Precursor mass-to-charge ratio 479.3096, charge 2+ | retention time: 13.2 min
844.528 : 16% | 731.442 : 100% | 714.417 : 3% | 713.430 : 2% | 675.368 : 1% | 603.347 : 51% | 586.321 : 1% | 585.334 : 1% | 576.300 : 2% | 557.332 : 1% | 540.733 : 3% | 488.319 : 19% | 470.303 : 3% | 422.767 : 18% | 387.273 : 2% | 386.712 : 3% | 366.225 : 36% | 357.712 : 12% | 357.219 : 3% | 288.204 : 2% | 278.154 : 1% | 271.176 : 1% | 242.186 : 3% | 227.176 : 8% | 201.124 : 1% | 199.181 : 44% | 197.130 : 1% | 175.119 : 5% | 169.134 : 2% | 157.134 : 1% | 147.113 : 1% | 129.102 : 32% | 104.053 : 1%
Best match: IIKDTVLR
Certainty: confident, 99%
Other contenders: nothing close
Modified residues: none
Bond coverage: 7 of 7
Observed mass: 956.605 Da
Order not shown by the fragments: none
Peak identities: y1 (175.119); a2 (199.181); int. TV (201.124); b2 (227.176); int. IK (242.186); y2-NH3 (271.176); y2 (288.204); y6-H2O^2+ (357.219); y6-NH3^2+ (357.712); y6^2+ (366.225); y3 (387.273); y7^2+ (422.767); b4 (470.303); y4 (488.319); y5-H2O (585.334); y5-NH3 (586.321); y5 (603.347); y6-H2O (713.430); y6-NH3 (714.417); y6 (731.442); y7 (844.528)

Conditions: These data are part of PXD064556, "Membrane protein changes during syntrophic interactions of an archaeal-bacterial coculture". Species in the dataset: Nitratidesulfovibrio vulgaris str. Hildenborough and Methanococcus maripaludis S2. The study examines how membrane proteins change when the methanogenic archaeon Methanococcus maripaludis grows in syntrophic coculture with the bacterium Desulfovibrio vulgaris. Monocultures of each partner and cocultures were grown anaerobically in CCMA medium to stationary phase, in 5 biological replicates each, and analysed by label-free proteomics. The sample: treatment: monoculture; material: whole cells; medium: CCMA medium, anaerobic, 37 °C; time: stationary phase. Proteolytic enzyme: trypsin. Instrument: Orbitrap Exploris 480, HCD.